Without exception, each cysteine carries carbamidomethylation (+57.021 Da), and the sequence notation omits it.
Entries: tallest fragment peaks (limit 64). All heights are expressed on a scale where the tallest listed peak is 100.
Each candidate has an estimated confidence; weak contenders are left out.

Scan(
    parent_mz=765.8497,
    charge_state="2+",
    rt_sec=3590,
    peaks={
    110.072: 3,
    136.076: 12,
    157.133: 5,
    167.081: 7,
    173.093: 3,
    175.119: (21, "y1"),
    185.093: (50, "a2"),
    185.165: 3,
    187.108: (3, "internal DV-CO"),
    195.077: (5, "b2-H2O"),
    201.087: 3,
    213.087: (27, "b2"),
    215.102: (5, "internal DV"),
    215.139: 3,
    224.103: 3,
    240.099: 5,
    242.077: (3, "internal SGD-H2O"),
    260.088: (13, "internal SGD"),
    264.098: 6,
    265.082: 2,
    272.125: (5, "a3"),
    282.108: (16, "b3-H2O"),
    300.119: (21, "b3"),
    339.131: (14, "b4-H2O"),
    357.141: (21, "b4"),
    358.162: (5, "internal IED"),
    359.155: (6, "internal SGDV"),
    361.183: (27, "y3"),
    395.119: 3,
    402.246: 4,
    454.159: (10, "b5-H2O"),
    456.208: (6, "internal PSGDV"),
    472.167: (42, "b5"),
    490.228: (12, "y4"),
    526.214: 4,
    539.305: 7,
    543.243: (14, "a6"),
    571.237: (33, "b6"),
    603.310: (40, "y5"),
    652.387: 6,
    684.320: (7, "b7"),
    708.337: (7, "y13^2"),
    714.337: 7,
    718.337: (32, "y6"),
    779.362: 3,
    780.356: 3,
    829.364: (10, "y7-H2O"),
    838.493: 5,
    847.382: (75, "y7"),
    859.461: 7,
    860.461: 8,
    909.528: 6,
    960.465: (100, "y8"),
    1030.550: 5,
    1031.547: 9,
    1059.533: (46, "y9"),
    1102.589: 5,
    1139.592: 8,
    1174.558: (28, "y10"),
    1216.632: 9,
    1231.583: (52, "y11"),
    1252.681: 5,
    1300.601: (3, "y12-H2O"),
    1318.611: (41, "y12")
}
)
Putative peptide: DPSGDVIEDLEGER, confident, 99%
Modifications: none | Chemical formula: C62H99N17O28 | Monoisotopic mass: 1529.6845 Da | Mass error: +0.2 ppm | Share of listed intensity explained: 84% | Bond coverage: 12 of 13 | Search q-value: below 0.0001 | Protein: Hulk, isoform F (hlk, E1JGY6) | Precursor neutral mass: 1529.685 Da
Probable second peptide in the scan: AEDM[Oxidation]SNLTYLNDASVLHNLR/3 at m/z 764.70, with b2 201.087 | y3 402.246 | y4 539.305 | y5 652.387 | y7 838.493 | y8 909.528

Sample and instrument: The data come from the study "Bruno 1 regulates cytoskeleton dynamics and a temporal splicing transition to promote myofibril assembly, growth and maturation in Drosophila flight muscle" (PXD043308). Species: Drosophila melanogaster. Sample details: material: flight muscle. Cleavage enzyme: trypsin. Instrument: Q Exactive HF; fragmentation: HCD.